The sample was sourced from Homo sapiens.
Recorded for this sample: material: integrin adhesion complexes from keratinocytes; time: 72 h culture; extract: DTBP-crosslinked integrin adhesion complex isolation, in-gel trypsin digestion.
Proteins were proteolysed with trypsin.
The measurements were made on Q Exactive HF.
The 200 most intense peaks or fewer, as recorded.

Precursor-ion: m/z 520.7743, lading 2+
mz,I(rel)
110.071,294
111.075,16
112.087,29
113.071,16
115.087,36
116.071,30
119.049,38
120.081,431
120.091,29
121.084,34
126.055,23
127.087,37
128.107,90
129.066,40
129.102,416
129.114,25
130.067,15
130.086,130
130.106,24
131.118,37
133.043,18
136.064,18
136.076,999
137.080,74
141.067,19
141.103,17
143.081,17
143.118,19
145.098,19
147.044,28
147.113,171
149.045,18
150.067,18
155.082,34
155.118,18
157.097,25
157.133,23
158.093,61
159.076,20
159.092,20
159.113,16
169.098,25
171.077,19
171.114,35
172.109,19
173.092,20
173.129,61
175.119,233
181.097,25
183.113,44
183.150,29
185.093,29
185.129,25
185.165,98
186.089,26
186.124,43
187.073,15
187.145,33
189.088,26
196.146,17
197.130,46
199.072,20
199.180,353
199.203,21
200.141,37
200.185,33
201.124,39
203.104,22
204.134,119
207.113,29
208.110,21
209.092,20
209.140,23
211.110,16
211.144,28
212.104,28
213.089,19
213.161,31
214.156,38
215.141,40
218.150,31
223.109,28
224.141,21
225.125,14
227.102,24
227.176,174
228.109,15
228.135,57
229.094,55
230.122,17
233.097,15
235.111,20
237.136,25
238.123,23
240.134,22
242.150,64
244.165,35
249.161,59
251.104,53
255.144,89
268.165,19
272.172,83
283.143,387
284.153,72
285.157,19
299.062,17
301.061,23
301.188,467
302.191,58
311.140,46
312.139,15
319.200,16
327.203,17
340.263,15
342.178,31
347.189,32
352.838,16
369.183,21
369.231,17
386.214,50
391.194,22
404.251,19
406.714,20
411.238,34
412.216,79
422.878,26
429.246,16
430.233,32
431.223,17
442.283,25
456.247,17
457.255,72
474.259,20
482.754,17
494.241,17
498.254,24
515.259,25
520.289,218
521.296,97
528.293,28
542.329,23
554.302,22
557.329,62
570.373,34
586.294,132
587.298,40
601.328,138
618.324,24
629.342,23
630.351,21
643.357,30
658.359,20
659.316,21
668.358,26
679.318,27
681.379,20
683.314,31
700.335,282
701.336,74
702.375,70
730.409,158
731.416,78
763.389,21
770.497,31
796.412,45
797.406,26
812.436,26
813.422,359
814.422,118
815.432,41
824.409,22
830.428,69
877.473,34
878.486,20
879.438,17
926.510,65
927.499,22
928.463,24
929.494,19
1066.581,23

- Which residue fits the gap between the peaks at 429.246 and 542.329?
  Here the gap is 113.083, a match for leucine or isoleucine (L/I) with its residue mass of 113.084.

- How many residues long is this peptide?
  The peptide is 9 residues long.

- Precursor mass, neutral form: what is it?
  Result 1039.534 Da; calc: (m/z − 1.00728) × 2.

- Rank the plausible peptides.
  YFSTLQPGK
Match confidence: 0.95

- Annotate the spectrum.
  147.11 (y1) | 204.13 (y2) | 301.19 (y3) | 429.25 (y4) | 542.33 (y5) | 730.41 (y7) | 877.47 (y8) | 311.14 (b2) | 129.10 (y1-H2O) | 130.09 (y1-NH3) | 186.12 (y2-H2O) | 411.24 (y4-H2O) | 412.22 (y4-NH3) | 430.23 (y8-H2O^2) | 283.14 (a2) | 120.08 (imm. F) | 136.08 (imm. Y) | 121.08 (imm. F+i) | 137.08 (imm. Y+i) | 302.19 (y3+i) | 731.42 (y7+i)

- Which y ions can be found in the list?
  y1, y2, y3, y4, y5, y7 and y8.

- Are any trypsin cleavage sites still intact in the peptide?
  No, none.

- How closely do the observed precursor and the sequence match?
  The calculated value is m/z 520.7742, and the resulting error is +0.2 ppm.